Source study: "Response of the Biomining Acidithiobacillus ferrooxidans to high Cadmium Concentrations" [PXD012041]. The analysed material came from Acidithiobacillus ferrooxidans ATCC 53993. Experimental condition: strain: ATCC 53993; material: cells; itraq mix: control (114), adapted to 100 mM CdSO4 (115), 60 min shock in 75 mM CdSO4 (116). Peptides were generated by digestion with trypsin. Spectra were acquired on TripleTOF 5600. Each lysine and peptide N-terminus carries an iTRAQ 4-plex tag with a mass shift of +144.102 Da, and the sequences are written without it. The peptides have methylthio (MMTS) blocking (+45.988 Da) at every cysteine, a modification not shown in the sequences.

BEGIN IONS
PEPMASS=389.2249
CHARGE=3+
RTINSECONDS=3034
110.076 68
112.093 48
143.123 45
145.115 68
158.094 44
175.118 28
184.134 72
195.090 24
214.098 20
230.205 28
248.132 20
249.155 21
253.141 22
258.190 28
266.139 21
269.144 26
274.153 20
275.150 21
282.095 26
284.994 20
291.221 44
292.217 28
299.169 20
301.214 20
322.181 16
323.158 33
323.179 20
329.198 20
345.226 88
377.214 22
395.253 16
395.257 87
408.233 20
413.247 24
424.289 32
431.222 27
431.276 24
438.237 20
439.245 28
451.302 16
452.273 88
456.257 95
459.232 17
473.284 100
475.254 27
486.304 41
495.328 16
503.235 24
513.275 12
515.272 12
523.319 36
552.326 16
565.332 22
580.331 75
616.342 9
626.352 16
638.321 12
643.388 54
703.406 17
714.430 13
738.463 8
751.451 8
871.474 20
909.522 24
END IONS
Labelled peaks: 175.12 = y_1 | 345.23 = y_3 | 473.28 = y_4 | 643.39 = y_6 | 714.43 = y_7 | 258.19 = b_1 | 395.25 = b_2 | 452.27 = b_3 | 523.32 = b_4 | 580.33 = b_5 | 158.09 = y_1-NH3 | 456.26 = y_4-NH3 | 626.35 = y_6-NH3
Suggested sequence: IHGAGLQGLR - 90%
PTMs: only the fixed ones
Monoisotopic mass: 1164.6849 Da
Error: -27.5 ppm
Explained intensity: 33%
Cleavages seen: 8 of 9
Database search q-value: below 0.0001
From protein: 3-phosphoshikimate 1-carboxyvinyltransferase (aroA, B5EQ20)
Position in protein: 74-83
Measured neutral mass: 1164.653 Da